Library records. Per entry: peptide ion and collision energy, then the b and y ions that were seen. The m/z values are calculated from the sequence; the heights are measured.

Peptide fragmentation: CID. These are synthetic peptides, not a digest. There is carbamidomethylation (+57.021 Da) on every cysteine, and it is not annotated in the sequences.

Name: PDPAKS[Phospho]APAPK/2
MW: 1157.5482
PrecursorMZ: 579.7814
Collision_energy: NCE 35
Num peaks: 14
213.087 20 b2
244.166 80 y2
381.177 10 b4
389.697 100 y7^2
412.255 30 y4
425.215 200 y8^2
473.742 460 y9^2
483.293 40 y5
509.272 30 b5
531.255 999 y10^2
650.291 20 y6
849.423 10 y8
915.397 50 b9
946.476 30 y9

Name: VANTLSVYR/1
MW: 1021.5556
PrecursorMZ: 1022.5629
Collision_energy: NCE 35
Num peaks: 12
338.182 222 y2
386.203 333 b4
437.251 999 y3
499.287 285 b5
524.283 476 y4
586.320 127 b6
637.367 729 y5
685.388 206 b7
738.414 745 y6
848.451 111 b8
852.457 476 y7
923.495 111 y8

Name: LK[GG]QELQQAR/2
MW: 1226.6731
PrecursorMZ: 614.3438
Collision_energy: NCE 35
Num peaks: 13
175.119 20 y1
246.156 70 y2
356.229 320 b2
374.215 170 y3
484.288 150 b3
502.273 250 y4
557.802 290 y8^2
726.414 140 b5
744.400 240 y6
854.473 140 b6
872.458 999 y7
982.532 70 b7
1053.569 70 b8

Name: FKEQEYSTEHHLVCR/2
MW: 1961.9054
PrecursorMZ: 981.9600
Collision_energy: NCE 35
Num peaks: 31
335.150 173 y2
405.213 67 b3
434.218 293 y3
507.232 13 b8^2
526.259 40 y8^2
547.302 373 y4
651.306 40 y10^2
662.314 80 b5
684.361 986 y5
765.355 27 b12^2
779.857 67 y12^2
814.889 53 b13^2
821.420 999 y6
825.378 266 b6
844.378 599 y13^2
894.904 67 b14^2
912.410 146 b7
950.463 440 y7
1013.457 67 b8
1051.510 386 y8
1138.542 759 y9
1142.500 266 b9
1279.559 426 b10
1301.606 679 y10
1416.618 280 b11
1430.648 346 y11
1529.702 213 b12
1558.707 93 y12
1628.770 266 b13
1687.749 53 y13
1788.801 40 b14

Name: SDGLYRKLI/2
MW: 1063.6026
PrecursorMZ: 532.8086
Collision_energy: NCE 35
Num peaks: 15
203.066 30 b2
245.186 50 y2
260.088 90 b3
346.672 30 b6^2
373.281 50 y3
403.268 50 y6^2
410.719 20 b7^2
431.779 999 y7^2
467.261 599 b8^2
489.293 90 y8^2
692.445 170 y5
805.529 40 y6
820.431 100 b7
862.551 40 y7
933.515 20 b8

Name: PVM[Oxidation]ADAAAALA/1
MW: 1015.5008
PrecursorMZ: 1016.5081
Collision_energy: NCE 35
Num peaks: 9
344.164 20 b3
415.201 30 b4
530.228 70 b5
601.265 50 b6
672.302 100 b7
673.352 20 y8
743.339 220 b8
814.376 619 b9
927.460 999 b10

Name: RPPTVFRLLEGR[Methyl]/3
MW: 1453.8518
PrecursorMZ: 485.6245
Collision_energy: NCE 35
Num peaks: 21
189.135 40 y1
244.645 30 y4^2
246.156 300 y2
254.161 20 b2
301.187 20 y5^2
349.703 10 b6^2
351.214 20 b3
375.199 60 y3
379.238 30 y6^2
427.753 280 b7^2
452.262 40 b4
502.306 20 y8^2
540.837 50 b9^2
551.330 70 b5
552.830 30 y9^2
601.367 310 y5
605.359 589 b10^2
633.870 110 b11^2
649.883 999 y11^2
698.398 420 b6
757.468 50 y6

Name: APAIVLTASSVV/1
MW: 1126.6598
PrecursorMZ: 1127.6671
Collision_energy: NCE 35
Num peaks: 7
565.371 29 b6
666.419 86 b7
737.456 200 b8
824.488 228 b9
888.540 57 y9
911.520 228 b10
1010.588 999 b11

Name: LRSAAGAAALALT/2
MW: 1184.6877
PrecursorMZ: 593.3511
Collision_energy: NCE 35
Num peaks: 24
233.150 40 y2
270.192 20 b2
304.187 20 y3
385.219 10 b9^2
417.271 30 y4
428.262 20 b4
441.761 130 b10^2
477.280 589 b11^2
488.308 20 y5
499.299 110 b5
533.822 999 b12^2
536.809 80 y12^2
559.345 30 y6
627.357 30 b7
687.404 10 y8
698.394 40 b8
758.441 20 y9
769.432 80 b9
829.478 40 y10
882.516 130 b10
916.510 10 y11
953.553 220 b11
1066.637 20 b12
1072.611 20 y12

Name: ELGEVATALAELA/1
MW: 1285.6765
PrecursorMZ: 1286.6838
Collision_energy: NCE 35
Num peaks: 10
599.304 30 b6
688.388 20 y7
700.351 10 b7
759.425 20 y8
771.388 80 b8
884.472 170 b9
955.509 240 b10
1044.557 20 y11
1084.552 549 b11
1197.636 999 b12

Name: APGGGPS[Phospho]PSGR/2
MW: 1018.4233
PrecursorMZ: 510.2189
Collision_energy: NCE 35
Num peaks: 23
169.097 30 b2
175.119 40 y1
226.119 40 b3
232.140 50 y2
283.140 50 b4
292.115 50 y5^2
319.172 10 y3
340.162 240 b5
340.642 40 y6^2
369.153 120 y7^2
397.663 60 y8^2
416.225 779 y4
426.174 609 y9^2
437.214 70 b6
474.700 999 y10^2
583.224 40 y5
604.213 120 b7
680.276 130 y6
737.298 100 y7
794.319 70 y8
845.319 10 b10
851.341 190 y9
948.393 20 y10

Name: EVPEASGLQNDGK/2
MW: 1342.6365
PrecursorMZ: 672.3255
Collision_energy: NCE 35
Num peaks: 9
433.204 20 y4
526.251 10 b5
558.270 999 y11^2
561.263 30 y5
613.283 10 b6
731.368 50 y7
818.400 60 y8
889.437 30 y9
1115.533 60 y11